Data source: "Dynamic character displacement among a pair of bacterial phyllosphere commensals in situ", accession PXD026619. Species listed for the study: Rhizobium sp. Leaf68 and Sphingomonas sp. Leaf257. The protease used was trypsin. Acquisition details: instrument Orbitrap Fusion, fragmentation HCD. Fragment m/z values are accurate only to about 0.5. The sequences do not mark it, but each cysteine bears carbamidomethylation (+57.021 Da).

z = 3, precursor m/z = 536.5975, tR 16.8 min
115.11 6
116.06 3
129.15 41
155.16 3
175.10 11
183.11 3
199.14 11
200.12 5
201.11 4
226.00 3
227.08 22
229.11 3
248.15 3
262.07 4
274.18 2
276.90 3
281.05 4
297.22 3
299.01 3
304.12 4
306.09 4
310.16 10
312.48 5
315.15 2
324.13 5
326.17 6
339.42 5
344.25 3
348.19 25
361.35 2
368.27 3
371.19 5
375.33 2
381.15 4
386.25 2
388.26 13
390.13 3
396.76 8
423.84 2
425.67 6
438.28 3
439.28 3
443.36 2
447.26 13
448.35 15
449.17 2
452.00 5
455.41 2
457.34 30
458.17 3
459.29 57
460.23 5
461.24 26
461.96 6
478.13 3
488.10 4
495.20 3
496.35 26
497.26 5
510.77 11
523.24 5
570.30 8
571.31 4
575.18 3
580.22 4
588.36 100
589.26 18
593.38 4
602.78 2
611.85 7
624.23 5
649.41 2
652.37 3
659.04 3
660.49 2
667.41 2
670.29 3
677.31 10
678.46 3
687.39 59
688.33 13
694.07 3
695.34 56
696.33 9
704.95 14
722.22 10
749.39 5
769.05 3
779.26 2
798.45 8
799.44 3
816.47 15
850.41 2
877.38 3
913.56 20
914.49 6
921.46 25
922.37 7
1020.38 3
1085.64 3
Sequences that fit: {"AKGEHGDPEVEANVR": "99%"}
Mods: none; Chemical formula: C66H106N22O25; Theoretical neutral mass: 1606.7699 Da; Bond coverage: 14 of 14; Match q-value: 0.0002; Protein: Serine hydroxymethyltransferase (glyA, A0A7Y7QY00); Protein positions: 403-417; Residues the ladder does not order: none
Marked peaks: 129.15 b_3^2+; 175.10 y_1; 183.11 b_2-NH3; 274.18 y_2; 348.19 b_7^2+; 371.19 y_3-NH3; 386.25 b_4; 388.26 y_3; 396.76 b_8^2+; 448.35 y_8-H2O^2+; 457.34 y_8^2+; 459.29 y_4; 460.23 y_4 iso1; 461.24 b_9^2+; 510.77 b_10^2+; 523.24 b_5; 570.30 y_5-H2O; 580.22 b_6; 588.36 y_5; 589.26 y_5 iso1; 611.85 y_11^2+; 677.31 b_7-H2O; 678.46 b_7-H2O iso1; 687.39 y_6; 688.33 y_6 iso1; 695.34 b_7; 696.33 b_7 iso1; 704.95 y_13^2+; 769.05 y_14^2+; 816.47 y_7; 913.56 y_8; 914.49 y_8 iso1; 921.46 b_9; 922.37 b_9 iso1; 1085.64 y_10